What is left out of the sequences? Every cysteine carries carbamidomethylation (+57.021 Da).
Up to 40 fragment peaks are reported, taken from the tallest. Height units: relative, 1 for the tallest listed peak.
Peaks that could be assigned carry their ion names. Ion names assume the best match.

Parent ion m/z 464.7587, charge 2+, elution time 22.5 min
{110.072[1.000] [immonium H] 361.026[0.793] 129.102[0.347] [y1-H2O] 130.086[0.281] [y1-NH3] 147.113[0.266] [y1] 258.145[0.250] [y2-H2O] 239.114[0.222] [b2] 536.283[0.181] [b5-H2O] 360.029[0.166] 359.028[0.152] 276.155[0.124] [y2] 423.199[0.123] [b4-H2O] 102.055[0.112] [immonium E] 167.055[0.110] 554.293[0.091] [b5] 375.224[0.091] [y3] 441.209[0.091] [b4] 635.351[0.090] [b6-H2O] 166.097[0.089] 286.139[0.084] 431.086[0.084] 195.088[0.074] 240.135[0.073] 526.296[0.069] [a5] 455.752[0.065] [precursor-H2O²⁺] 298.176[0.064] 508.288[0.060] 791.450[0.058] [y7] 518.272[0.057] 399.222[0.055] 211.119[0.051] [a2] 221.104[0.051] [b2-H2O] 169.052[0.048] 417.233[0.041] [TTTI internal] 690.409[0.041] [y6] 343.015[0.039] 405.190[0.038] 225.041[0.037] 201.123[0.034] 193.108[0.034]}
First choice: HTTTIVEK [0.99]
Molecular formula: C40H69N11O14
Precursor mass error: +0.3 ppm
Share of listed intensity explained: 64%
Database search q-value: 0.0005
Measured neutral mass: 927.503 Da
Order taken from the database: none

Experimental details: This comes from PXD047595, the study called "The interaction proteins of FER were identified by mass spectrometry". Species of origin: Arabidopsis thaliana. Digestion protease: trypsin. Run on Q Exactive Plus, fragmented with HCD.